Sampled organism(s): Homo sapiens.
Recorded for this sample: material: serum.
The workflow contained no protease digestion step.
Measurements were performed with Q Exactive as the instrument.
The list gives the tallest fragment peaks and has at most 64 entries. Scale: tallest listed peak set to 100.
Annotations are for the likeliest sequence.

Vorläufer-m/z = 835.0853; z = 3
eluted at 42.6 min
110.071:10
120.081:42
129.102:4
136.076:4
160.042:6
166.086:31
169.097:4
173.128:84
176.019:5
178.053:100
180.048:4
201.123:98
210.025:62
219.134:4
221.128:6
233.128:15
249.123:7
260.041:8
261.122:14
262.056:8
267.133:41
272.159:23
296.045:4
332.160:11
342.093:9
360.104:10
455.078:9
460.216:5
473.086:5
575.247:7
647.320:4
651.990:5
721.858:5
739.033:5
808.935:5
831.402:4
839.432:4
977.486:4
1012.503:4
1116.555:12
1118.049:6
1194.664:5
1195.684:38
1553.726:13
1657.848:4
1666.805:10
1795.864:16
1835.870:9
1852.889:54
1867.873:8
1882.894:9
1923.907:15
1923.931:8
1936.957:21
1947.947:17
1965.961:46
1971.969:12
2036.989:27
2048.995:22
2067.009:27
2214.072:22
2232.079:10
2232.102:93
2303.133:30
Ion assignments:
  166.086 y1
  267.133 y2
  1657.848 y14
  1971.969 y17
  2232.102 y19
  1116.555 y19 2+
  2303.133 y20
  201.123 b2
  272.159 b3
  2067.009 b18
  249.123 y2-H2O
  977.486 y17-H2O 2+
  2214.072 y19-H2O
  2048.995 b18-H2O
  173.128 a2
  169.097 internal AP
  233.128 internal PY-CO
  261.122 internal PY
  332.160 internal APY
  460.216 internal PYAQ
  575.247 internal PYAQD
  110.071 imm H
  120.081 imm F
  136.076 imm Y
Hits:
* SLAPYAQDTQEKLNHQLEGLTF: fairly confident
Modifications: none
Molecular formula: C111H171N29O37
Bonds covered: 7 of 21
Source protein: Apolipoprotein A-IV (APOA4, P06727)
Position in protein: 222-243